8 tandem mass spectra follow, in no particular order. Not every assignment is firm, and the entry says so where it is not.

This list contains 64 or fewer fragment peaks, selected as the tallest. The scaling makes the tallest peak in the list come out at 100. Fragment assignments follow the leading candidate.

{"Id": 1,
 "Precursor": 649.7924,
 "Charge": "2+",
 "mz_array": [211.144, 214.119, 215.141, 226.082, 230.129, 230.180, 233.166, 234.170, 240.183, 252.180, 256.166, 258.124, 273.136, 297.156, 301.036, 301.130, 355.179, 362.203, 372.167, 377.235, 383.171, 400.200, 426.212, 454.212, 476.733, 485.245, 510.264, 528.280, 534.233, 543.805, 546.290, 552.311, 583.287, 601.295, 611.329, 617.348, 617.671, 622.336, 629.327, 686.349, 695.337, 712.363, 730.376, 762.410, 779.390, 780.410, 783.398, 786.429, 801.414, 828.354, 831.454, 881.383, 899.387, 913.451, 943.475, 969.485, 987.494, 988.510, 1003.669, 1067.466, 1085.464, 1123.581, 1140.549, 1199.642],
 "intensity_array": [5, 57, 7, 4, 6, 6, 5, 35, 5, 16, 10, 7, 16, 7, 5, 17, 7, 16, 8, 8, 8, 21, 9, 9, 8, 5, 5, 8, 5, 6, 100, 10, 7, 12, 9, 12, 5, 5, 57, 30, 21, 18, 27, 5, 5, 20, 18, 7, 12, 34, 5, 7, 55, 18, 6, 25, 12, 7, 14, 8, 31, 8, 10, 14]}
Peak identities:
ion	m/z
y3 +SQK	362.203
y5 +PS	546.290
y7 +TT[+79.9663]	828.354
y8 +A	899.387
y9 +W	1085.464
b2 +VN	214.119
b3 +W	400.200
y5-H2O	528.280
y6-H3PO4	629.327
y7-H3PO4	730.376
y8-H3PO4	801.414
y8-H2O	881.383
y9-H3PO4	987.494
y9-H2O	1067.466
y9-H2O 2+	534.233
b3-NH3	383.171
b4-NH3	454.212
int(WA-CO)	230.129
int(WA)	258.124
int(NW-CO)	273.136
int(NW)	301.130
int(NWA)	372.167
Possible sequences:
- VNWATT[+79.9663]PSSQK (good, 95%)

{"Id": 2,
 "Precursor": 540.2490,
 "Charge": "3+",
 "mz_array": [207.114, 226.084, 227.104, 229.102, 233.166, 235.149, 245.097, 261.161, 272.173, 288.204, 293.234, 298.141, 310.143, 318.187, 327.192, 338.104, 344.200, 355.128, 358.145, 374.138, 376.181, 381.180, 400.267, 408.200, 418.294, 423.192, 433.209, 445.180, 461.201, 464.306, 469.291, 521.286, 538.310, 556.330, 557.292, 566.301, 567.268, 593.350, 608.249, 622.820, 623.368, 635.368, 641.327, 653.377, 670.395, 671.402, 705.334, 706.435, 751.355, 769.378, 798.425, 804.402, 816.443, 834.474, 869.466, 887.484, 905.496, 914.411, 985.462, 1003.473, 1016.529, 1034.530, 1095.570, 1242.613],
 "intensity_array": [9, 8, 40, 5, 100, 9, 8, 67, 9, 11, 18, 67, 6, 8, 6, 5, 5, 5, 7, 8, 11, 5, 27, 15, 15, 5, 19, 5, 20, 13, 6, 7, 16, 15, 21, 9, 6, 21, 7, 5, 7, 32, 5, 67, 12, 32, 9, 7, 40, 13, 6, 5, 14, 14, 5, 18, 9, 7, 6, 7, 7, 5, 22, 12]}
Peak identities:
ion	m/z
y3 +PRK	400.267
y4 +S[+79.9663]	567.268
y6 +PS	751.355
y6 2+	376.181
y7 +Y	914.411
y8 +A	985.462
b2 +FL	261.161
b3 +M[+15.9949]	408.200
b6 +PEA	705.334
y4-H3PO4	469.291
y4-H3PO4 2+	235.149
y5-H3PO4	556.330
y6-H3PO4	653.377
y6-H3PO4 2+	327.192
y7-H3PO4	816.443
y8-H3PO4	887.484
y9-H3PO4	1016.529
y10-H3PO4 2+	557.292
b3-CH4SO	344.200
b7-CH4SO	804.402
a2	233.166
int(PE)	227.104
int(M[+15.9949]P)	245.097
int(PEA)	298.141
int(M[+15.9949]PE)	374.138
int(M[+15.9949]PEA)	445.180
Possible sequences:
- FLM[+15.9949]PEAYPSS[+79.9663]PRK (firm, 99%)

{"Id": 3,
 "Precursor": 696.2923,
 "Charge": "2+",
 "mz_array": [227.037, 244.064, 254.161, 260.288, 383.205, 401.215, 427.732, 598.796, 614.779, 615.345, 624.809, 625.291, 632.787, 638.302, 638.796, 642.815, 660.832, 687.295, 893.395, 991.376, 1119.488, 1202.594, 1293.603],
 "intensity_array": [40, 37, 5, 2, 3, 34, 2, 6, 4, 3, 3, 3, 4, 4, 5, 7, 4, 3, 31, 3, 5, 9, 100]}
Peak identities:
ion	m/z
y3 +PER	401.215
b2 +RP	254.161
b8	991.376
y3-H2O	383.205
b8-H3PO4	893.395
b10-H3PO4	1119.488
precursor-H2O 2+	687.295
Possible sequences:
- RPPTPC[+57.0215]S[+79.9663]DPER (fair, 65%)
- RPPT[+79.9663]PC[+57.0215]SDPER (speculative, 25%)
The peaks do not settle the modification site.

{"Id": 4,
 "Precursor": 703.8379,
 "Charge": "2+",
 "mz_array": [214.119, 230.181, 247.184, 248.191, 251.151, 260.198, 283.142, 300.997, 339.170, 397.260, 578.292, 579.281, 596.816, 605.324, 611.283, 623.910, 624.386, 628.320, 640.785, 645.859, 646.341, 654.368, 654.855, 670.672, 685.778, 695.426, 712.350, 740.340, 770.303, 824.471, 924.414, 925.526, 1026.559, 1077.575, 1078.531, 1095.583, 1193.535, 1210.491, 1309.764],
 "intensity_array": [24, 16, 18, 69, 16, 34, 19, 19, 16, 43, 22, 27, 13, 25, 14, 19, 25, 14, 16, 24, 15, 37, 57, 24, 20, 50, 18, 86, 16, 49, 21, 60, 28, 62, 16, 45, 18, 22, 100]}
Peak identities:
ion	m/z
y2 +LK	260.198
y3 +H	397.260
y5 +NI	624.386
y6 +A	695.426
y7 +E	824.471
y8 +T	925.526
y9 +T	1026.559
y10 +S[+79.9663]	1193.535
b2 +VN	214.119
y10-H3PO4	1095.583
y11-H3PO4 2+	605.324
b3-H3PO4	283.142
precursor-H3PO4 2+	654.855
Possible sequences:
- VNS[+79.9663]TTEANIHLK (firm, 98%)

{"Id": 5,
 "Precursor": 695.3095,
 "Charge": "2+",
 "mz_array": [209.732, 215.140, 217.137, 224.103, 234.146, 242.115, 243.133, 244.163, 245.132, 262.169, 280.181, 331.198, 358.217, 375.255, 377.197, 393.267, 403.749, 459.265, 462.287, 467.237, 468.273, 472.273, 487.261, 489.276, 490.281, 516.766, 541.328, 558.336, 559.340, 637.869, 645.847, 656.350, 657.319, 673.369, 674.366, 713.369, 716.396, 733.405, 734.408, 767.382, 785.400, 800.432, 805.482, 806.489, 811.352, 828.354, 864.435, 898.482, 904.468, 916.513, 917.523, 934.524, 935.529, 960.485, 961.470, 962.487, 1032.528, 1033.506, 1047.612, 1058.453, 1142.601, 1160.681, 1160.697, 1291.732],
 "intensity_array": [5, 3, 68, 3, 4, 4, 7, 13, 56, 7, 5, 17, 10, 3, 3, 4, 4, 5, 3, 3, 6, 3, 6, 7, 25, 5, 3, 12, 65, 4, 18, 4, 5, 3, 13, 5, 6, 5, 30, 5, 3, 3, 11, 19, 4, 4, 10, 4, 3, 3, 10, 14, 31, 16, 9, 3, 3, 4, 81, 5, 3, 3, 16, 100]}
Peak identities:
ion	m/z
y2 +PK	244.163
y7	767.382
y8 +P	864.435
y8-CH4SO	800.432
y9-H3PO4 2+	467.237
y10-H3PO4	1032.528
y10-H3PO4 2+	516.766
b3-H2O	242.115
Possible sequences:
- ASTVS[+79.9663]PGGYM[+15.9949]VPK (good, 85%)

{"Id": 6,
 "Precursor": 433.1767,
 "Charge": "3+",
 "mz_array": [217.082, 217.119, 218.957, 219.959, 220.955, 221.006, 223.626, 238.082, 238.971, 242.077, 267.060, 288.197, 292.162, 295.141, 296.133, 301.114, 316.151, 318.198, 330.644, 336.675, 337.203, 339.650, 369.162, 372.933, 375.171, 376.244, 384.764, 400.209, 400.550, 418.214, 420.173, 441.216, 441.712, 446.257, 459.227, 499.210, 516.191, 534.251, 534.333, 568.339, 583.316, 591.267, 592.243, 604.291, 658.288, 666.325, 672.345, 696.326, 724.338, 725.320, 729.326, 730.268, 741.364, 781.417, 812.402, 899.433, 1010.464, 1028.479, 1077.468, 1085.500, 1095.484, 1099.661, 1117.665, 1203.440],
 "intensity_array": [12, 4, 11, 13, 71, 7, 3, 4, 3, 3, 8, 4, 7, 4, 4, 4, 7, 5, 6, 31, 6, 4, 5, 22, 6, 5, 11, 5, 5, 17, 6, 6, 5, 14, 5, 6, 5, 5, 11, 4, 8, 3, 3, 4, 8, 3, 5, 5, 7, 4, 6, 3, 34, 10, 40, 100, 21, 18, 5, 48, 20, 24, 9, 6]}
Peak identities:
ion	m/z
y3 2+ +RDR	223.626
y5 +PE	672.345
y5 2+	336.675
y6 2+ +S[+79.9663]	420.173
y8 2+ +SA	499.210
y10 2+ +GE	592.243
b3 +NGE	301.114
y6-H3PO4	741.364
y7-H3PO4	812.402
y8-H3PO4	899.433
y9-H3PO4	1028.479
y10-H3PO4	1085.500
Possible sequences:
- NGESAS[+79.9663]PERDR (firm, 99%)

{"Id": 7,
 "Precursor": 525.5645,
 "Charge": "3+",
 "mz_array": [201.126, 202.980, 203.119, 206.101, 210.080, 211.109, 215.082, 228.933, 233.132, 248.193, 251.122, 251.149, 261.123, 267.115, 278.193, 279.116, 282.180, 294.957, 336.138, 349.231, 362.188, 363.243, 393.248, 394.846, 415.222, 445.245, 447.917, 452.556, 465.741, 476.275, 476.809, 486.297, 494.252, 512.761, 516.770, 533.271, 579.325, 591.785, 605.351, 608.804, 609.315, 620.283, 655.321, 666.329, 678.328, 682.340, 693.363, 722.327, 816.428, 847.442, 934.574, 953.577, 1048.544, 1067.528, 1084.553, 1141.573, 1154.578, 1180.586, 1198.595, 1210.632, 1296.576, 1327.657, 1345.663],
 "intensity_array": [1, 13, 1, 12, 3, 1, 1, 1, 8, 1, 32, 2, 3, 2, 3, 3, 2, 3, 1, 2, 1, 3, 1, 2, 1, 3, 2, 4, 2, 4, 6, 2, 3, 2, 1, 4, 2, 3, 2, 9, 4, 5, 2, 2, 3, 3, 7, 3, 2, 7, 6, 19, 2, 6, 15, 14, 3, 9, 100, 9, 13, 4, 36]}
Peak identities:
ion	m/z
y5	533.271
y8 +ASR	847.442
y12 2+	620.283
y13 +G	1296.576
y14 2+ +F	722.327
b2 +MF	279.116
b3 +G	336.138
y8-H2O 2+	415.222
y9-H3PO4 2+	465.741
y10-H3PO4 2+	494.252
y11-H3PO4	1084.553
y12-H3PO4	1141.573
y13-H3PO4	1198.595
y14-H3PO4	1345.663
a2	251.122
Possible sequences:
- MFGGPGT[+79.9663]ASRPSSSR (tentative, 55%)
- MFGGPGTAS[+79.9663]RPSSSR (speculative, 35%)
The peaks do not settle the modification site.

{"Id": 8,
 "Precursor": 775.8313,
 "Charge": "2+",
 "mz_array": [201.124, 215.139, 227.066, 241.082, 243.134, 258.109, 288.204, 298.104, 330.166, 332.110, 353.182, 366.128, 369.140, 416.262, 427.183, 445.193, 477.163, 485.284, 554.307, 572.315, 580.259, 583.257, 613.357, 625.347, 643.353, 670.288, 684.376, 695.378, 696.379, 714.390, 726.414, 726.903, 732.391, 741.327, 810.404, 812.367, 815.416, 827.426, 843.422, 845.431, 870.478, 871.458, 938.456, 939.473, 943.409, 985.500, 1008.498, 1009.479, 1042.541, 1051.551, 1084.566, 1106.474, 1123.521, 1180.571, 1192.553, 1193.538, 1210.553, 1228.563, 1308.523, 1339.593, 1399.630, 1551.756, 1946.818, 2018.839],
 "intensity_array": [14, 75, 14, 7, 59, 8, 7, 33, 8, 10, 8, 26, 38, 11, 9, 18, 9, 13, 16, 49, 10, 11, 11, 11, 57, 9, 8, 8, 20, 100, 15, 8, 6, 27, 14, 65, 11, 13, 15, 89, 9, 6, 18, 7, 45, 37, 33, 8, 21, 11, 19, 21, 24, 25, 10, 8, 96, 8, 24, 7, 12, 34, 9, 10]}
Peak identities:
ion	m/z
y2 +LR	288.204
y3 +Q	416.262
y4 +S[+79.9663]	583.257
y5 +S	670.288
y6 +A	741.327
y7 +A	812.367
y8 +M	943.409
y9 +Y	1106.474
y11 +SD	1308.523
b2 +LE	243.134
b3 +S	330.166
b4 +D	445.193
y4-H3PO4	485.284
y5-H3PO4	572.315
y6-H3PO4	643.353
y7-H3PO4	714.390
y8-H3PO4	845.431
y9-H3PO4	1008.498
y10-H3PO4	1123.521
y11-H3PO4	1210.553
y12-H3PO4	1339.593
b4-H2O	427.183
a2	215.139
int(ESD)	332.110
int(SDY)	366.128
Possible sequences:
- LESDYMAASS[+79.9663]QLR (firm, 98%)

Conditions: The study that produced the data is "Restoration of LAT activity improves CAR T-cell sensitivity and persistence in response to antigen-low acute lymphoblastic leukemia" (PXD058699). Species sampled: Homo sapiens. Protease for the digest: trypsin. The spectra were recorded on Q Exactive HF-X. Note that fragments of known charge are reported as if singly charged.